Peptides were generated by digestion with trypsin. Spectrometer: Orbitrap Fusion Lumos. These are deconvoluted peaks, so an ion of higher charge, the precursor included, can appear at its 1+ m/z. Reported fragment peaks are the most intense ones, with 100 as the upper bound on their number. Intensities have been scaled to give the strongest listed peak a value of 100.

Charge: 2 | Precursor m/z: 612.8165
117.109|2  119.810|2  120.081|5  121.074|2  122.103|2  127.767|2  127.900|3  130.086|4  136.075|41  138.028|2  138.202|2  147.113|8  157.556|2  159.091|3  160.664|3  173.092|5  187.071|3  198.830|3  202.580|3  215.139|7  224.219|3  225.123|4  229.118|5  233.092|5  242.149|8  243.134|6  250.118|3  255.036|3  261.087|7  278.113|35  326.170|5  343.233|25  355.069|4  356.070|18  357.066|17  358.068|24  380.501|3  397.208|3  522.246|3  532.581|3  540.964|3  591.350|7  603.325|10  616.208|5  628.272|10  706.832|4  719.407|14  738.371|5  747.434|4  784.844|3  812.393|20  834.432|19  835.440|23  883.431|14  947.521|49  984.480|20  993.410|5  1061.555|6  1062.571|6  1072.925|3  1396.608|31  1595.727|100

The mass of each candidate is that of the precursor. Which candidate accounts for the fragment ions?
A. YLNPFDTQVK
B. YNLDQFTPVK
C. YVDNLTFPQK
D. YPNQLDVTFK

B
Per candidate, the matched b and y ions number 3 for A, 8 for B, 2 for C and 2 for D.

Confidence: almost certain, 99%
Fragment ions: {"120.08": "Imm-F", "130.09": "y1-NH3", "136.08": "Imm-Y", "147.11": "y1", "250.12": "a2", "261.09": "b2-NH3", "278.11": "b2", "343.23": "y3", "591.35": "y5", "719.41": "y6", "834.43": "y7", "947.52": "y8", "1061.56": "y9"}